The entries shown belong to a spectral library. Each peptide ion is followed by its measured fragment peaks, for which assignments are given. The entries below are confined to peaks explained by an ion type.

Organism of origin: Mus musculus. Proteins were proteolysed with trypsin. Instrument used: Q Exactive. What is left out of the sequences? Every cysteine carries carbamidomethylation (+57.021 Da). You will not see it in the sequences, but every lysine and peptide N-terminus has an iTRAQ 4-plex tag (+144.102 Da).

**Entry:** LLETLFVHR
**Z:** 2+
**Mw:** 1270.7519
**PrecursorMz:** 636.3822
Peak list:
1014.574, 999 [y8];
175.119, 728 [y1];
772.447, 596 [y6];
901.490, 565 [y7];
145.108, 531 [tag ion];
258.193, 456 [b1];
295.151, 301 [y2-NH3];
110.071, 266 [H immonium];
500.321, 255 [b3];
583.358, 239 [b4-H2O];
230.198, 227 [a1];
671.399, 218 [y5];
558.314, 209 [y4];
714.453, 207 [b5];
601.369, 203 [b4];
312.178, 176 [y2];
696.442, 153 [b5-H2O];
861.522, 149 [b6];
371.278, 124 [b2];
411.246, 114 [y3];
394.220, 112 [y3-NH3];
120.081, 100 [F immonium];
158.093, 83 [y1-NH3];
883.480, 80 [y7-H2O];
997.551, 80 [y8-NH3];
541.288, 76 [y4-NH3];
237.135, 71 [internal-VH];
344.181, 67 [internal-LET];
472.326, 62 [a3];
627.875, 58 [parent-NH3++];
884.469, 58 [y7-NH3];
627.380, 53 [parent-H2O++];
755.422, 53 [y6-NH3];
362.208, 51 [internal-TLF];
996.563, 50 [y8-H2O];
326.171, 48 [internal-LET-H2O];
457.265, 42 [internal-LETL];
833.527, 39 [a6];
384.204, 36 [internal-FVH];
960.591, 36 [b7];
491.251, 34 [internal-ETLF];
215.139, 34 [internal-TL];
686.458, 33 [a5];
654.373, 32 [y5-NH3]
//
Match confidence: 99%

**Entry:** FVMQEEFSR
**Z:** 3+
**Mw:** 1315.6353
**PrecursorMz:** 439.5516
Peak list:
391.246, 999 [b2];
120.081, 760 [F immonium];
409.219, 730 [y3];
175.119, 674 [y1];
292.178, 660 [b1];
538.262, 498 [y4];
145.108, 438 [tag ion];
262.151, 432 [y2];
522.288, 377 [b3];
102.055, 334 [E immonium];
520.251, 305 [y4-H2O];
245.124, 295 [y2-NH3];
667.305, 295 [y5];
158.092, 271 [y1-NH3];
104.053, 270 [M immonium];
241.082, 213 [internal-EE-H2O];
101.071, 189 [Q immonium];
778.339, 175 [y6-NH3];
363.251, 157 [a2];
649.296, 149 [y5-H2O];
494.292, 139 [a3];
264.182, 127 [a1];
392.192, 119 [y3-NH3];
259.092, 97 [internal-EE];
650.344, 88 [b4];
235.107, 74 [internal-FS];
207.113, 72 [internal-FS-CO]
//
Match confidence: 99%